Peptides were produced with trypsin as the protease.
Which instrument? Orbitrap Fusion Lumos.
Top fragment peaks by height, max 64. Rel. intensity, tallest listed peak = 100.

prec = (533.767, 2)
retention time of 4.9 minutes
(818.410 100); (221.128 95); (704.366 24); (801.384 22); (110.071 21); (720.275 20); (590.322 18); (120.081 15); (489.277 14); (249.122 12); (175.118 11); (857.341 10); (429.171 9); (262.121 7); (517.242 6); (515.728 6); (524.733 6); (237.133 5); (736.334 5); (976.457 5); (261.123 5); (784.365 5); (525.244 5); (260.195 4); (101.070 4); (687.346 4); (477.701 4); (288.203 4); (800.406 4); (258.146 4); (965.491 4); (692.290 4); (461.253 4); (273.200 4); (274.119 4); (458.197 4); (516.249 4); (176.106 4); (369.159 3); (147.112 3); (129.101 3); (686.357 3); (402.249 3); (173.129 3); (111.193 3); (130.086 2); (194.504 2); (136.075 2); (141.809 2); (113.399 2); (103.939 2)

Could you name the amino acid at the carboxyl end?
R = arginine.

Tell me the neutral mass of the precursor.
A neutral mass of 1065.519 Da follows from (m/z − 1.00728) × 2.

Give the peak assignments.
175.12 y1; 288.20 y2; 402.25 y3; 489.28 y4; 590.32 y5; 704.37 y6; 818.41 y7; 249.12 b2; 686.36 y6-H2O; 687.35 y6-NH3; 800.41 y7-H2O; 801.38 y7-NH3; 221.13 a2; 262.12 internal FN; 120.08 immonium F

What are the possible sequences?
TFNNTSNLR (99%)

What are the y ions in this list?
y1, y2, y3, y4, y5, y6 and y7.

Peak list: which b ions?
b2.

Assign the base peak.
The ion observed at m/z 818.410 is y7. It represents the last 7 residues (NNTSNLR), charge 1+.

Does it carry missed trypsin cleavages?
None present.